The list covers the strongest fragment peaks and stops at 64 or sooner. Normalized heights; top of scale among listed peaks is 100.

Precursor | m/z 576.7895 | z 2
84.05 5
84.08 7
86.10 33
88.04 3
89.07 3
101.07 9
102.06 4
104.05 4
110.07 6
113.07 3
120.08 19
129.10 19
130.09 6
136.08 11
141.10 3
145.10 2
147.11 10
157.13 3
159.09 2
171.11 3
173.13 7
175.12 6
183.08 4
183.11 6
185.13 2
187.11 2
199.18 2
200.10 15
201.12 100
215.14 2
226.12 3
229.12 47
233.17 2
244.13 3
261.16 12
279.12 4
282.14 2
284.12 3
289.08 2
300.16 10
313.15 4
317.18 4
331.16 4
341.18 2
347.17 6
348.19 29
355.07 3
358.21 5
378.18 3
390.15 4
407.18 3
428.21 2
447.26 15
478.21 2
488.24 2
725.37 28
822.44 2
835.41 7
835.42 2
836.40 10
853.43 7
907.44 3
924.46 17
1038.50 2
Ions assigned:
147.11  y1 +K
261.16  y2 +N
348.19  y3 +S
447.26  y4 +V
725.37  y6 +FM
853.43  y7 +Q
924.46  y8 +A
229.12  b2 +DL
300.16  b3 +A
428.21  b4 +Q
129.10  y1-H2O
130.09  y1-NH3
244.13  y2-NH3
331.16  y3-NH3
835.41  y7-H2O
836.40  y7-NH3
907.44  y8-NH3
282.14  b3-H2O
88.04  a1
201.12  a2
157.13  int(LA-CO)
185.13  int(LA)
187.11  int(VS)
200.10  int(AQ)
279.12  int(FM)
347.17  int(AQF)
378.18  int(FMV)
407.18  int(QFM)
478.21  int(AQFM)
84.05  imm(Q-NH3)
84.08  imm(K-NH3)
86.10  imm(L/I)
101.07  imm(Q)
104.05  imm(M)
120.08  imm(F)
Rank 1: DLAQFMVSNK
Probability: 99%
Runners-up: -
PTMs: none; Chemical formula: C50H81N13O16S; Precursor mass error: -0.0 ppm; Cleavages seen: 7 of 9; From protein: Pyruvate carboxylase (SMACR_05967, A0A8S8ZUM7); Protein positions: 886-895; Taxon: Sordaria macrospora; Precursor neutral mass: 1151.564 Da

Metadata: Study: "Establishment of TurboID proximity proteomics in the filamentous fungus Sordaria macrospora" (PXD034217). Organism: Sordaria macrospora. Sample conditions: material: mycelium; medium: Sordaria Westergaard's medium with 50 nM biotin and 40 mg/L arginine; time: 4 days growth; treatment: biotin boost 10 µM, 30 min; extract: biotin affinity purification (Strep-Tactin). Protease for the digest: trypsin. The mass spectrometer was Q Exactive HF. Fragments with a clear isotope pattern were recalculated as singly charged ions.